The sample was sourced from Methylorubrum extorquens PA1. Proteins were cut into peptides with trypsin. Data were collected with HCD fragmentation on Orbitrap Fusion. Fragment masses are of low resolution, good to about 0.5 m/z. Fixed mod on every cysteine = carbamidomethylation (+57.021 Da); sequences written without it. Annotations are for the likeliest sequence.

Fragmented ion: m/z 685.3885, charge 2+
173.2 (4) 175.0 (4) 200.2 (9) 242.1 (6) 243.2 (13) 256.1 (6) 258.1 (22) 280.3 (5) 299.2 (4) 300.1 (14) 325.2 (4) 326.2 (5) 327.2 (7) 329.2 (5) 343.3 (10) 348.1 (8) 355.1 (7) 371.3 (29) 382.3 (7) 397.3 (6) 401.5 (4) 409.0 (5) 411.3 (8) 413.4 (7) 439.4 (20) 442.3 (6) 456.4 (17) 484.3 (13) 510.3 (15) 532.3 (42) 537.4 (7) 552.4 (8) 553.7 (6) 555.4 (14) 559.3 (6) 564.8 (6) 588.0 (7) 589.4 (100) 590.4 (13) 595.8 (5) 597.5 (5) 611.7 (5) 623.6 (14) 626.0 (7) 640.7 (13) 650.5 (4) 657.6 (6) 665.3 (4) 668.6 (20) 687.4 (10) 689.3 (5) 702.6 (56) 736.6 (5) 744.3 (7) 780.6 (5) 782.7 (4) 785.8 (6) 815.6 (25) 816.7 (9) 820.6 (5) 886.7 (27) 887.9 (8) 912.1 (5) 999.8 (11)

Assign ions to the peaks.
348.1 [y4+] | 532.3 [y6+ +PS] | 589.4 [y7+ +G] | 702.6 [y8+ +L] | 815.6 [y9+ +L] | 886.7 [y10+ +A] | 999.8 [y11+ +L] | 258.1 [b3+ +AGE] | 371.3 [b4+ +L] | 484.3 [b5+ +L] | 555.4 [b6+ +A] | 668.6 [b7+ +L] | 537.4 [b6-H2O+] | 650.5 [b7-H2O+] | 820.6 [b9-H2O+] | 343.3 [a4+] | 456.4 [a5+] | 590.4 [y7+ 13C] | 816.7 [y9+ 13C] | 887.9 [y10+ 13C]

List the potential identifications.
- AGELLALLGPSGSGK: 0.99

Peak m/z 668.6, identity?
The identity of the m/z 668.6 peak is b7+: the first 7 residues (AGELLAL), charge 1+.

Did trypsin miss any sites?
Missed sites: 0.

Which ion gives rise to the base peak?
You are looking at y7+ at m/z 589.4, which corresponds to the last 7 residues (GPSGSGK), charge 1+.